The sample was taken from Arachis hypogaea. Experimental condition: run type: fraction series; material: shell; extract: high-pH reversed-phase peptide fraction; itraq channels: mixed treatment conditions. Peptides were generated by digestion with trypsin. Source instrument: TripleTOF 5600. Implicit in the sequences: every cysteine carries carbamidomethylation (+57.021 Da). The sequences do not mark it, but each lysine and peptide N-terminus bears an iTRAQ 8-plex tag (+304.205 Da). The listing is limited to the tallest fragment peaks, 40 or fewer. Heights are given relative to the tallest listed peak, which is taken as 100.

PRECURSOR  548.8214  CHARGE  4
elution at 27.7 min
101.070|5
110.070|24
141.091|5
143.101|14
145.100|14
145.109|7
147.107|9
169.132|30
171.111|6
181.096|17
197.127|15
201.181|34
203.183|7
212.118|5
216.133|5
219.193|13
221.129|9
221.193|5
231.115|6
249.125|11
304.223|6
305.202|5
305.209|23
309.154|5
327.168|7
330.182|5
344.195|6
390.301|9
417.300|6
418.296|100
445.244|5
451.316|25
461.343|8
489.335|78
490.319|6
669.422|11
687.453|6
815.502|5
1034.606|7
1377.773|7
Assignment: LAPTQPVFTFTHPK (90%)
Modified residues: only the fixed ones | Chemical formula: C90[13C]14H162N24[15N]2O25 | Monoisotopic mass: 2191.2615 Da | Mass error: -2.3 ppm | Explained intensity: 65% | Backbone bonds with an ion: 5 of 13 | Neutral mass: 2191.256 Da
Interpreted peaks: Imm-Q (101.07), Imm-H (110.07), int PV-CO (169.13), int PV (197.13), int FT-CO (221.13), int FT-H2O (231.12), int FT (249.13), int PTQ-H2O (309.15), int PTQ (327.17), int PVF (344.20), a1 (390.30), b1 (418.30), int PVFT (445.24), y1 (451.32), a2 (461.34), b2 (489.34), b4-H2O (669.42), b5 (815.50), y6 (1034.61), y9 (1377.77)